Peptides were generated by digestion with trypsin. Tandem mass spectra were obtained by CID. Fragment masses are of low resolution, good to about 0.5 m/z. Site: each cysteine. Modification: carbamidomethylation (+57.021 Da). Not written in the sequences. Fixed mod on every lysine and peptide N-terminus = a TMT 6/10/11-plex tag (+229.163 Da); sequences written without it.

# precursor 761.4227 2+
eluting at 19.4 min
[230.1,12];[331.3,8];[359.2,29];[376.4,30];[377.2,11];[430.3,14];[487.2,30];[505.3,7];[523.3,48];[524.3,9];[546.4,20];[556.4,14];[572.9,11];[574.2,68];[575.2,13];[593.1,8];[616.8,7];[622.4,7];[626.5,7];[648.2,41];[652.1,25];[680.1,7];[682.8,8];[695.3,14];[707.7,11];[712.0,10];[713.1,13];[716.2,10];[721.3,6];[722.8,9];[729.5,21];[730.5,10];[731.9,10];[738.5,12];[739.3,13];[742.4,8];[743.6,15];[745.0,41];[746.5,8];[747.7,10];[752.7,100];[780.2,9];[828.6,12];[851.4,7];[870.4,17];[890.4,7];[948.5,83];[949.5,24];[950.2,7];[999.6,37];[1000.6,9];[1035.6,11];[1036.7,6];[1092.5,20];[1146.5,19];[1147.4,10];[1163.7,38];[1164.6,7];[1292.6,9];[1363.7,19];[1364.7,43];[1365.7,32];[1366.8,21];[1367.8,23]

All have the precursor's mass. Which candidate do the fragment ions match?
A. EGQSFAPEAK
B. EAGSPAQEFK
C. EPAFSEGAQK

Option B. Matched b and y ions: 4 for A, 18 for B and 6 for C.

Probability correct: 0.99
Annotation:
376.4 y1
523.3 y2
851.4 y5
948.5 y6
1035.6 y7
1092.5 y8
1163.7 y9
359.2 b1
430.3 b2
487.2 b3
574.2 b4
742.4 b6
870.4 b7
999.6 b8
1146.5 b9
505.3 y2-H2O
556.4 b4-H2O
331.3 a1
546.4 a4
752.7 precursor-H2O^2+
377.2 y1 13C
524.3 y2 13C
575.2 b4 13C
949.5 y6 13C
1000.6 b8 13C
1036.7 y7 13C
1147.4 b9 13C
1164.6 y9 13C